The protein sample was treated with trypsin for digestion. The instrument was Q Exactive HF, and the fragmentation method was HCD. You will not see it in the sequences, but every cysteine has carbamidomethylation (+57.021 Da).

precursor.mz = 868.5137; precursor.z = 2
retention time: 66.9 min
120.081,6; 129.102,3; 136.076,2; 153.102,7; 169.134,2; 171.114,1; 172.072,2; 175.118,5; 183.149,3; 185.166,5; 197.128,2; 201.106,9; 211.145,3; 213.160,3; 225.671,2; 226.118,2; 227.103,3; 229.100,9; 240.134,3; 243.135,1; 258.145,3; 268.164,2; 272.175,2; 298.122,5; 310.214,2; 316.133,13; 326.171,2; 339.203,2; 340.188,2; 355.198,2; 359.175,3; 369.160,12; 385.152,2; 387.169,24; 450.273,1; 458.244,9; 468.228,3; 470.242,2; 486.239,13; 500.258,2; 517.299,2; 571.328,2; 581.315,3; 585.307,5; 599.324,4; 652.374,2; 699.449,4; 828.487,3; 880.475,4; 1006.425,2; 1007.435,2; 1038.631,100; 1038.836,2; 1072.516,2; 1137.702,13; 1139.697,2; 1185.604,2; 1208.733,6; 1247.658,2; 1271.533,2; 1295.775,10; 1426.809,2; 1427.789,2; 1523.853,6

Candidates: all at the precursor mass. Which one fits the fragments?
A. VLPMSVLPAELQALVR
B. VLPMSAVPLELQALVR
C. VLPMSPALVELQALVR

The answer is B. Matched b and y ions by option: 10 for A, 12 for B and 9 for C.

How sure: 0.99
Fragment matches: 169.134 internal VP-CO | 171.114 internal AV | 175.118 y1 | 183.149 internal LP-CO | 185.166 a2 | 197.128 internal VP | 201.106 internal PM-CO | 211.145 internal LP | 213.160 b2 | 229.100 internal PM | 240.134 internal SAV-H2O | 243.135 internal LE | 258.145 internal SAV | 268.164 internal AVP | 298.122 internal PMS-H2O | 310.214 b3 | 316.133 internal PMS | 340.188 internal PLE | 355.198 internal SAVP | 387.169 internal PMSA | 486.239 internal PMSAV | 571.328 a6 | 581.315 b6-H2O | 599.324 b6 | 699.449 y6 | 828.487 y7 | 1038.631 y9 | 1137.702 y10 | 1208.733 y11 | 1295.775 y12 | 1426.809 y13 | 1523.853 y14